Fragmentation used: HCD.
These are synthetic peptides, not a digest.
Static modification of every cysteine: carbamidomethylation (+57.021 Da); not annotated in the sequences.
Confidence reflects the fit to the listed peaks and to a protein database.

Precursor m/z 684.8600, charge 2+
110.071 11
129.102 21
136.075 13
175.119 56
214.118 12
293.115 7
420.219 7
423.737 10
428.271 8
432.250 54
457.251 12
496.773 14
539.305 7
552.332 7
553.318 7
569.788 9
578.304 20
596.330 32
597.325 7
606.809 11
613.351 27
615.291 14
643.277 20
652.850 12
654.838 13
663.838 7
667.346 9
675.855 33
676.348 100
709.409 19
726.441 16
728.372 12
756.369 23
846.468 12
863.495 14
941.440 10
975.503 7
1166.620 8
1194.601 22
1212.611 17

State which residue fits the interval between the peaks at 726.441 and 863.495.
A residue mass of 137.059, that of histidine (H), matches the observed gap of 137.054.

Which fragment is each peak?
110.071 [Imm-H], 136.075 [Imm-Y], 175.119 [y1], 214.118 [b3], 293.115 [int. YE], 423.737 [y8-NH3^2+], 428.271 [y3], 432.250 [y8^2+], 496.773 [y9^2+], 539.305 [y5-NH3], 569.788 [y10-NH3^2+], 578.304 [y10^2+], 596.330 [y6-NH3], 613.351 [y6], 615.291 [a6], 643.277 [b6], 675.855 [precursor-H2O^2+], 676.348 [precursor-NH3^2+], 709.409 [y7-NH3], 726.441 [y7], 728.372 [a7], 756.369 [b7], 846.468 [y8-NH3], 863.495 [y8], 941.440 [b10], 975.503 [y9-NH3], 1194.601 [b12]

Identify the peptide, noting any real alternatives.
GGVYEHLGGAPRR (almost certain, 99%)

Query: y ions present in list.
y1, y3, y6, y7, y8, y9 and y10.

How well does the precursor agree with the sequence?
Theoretical m/z 684.8602; mass error -0.3 ppm.

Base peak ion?
The signal at m/z 676.348 is annotated precursor-NH3^2+: the whole peptide after loss of ammonia.

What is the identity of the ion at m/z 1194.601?
m/z 1194.601 is assigned as b12, that is, the first 12 residues (GGVYEHLGGAPR), charge 1+.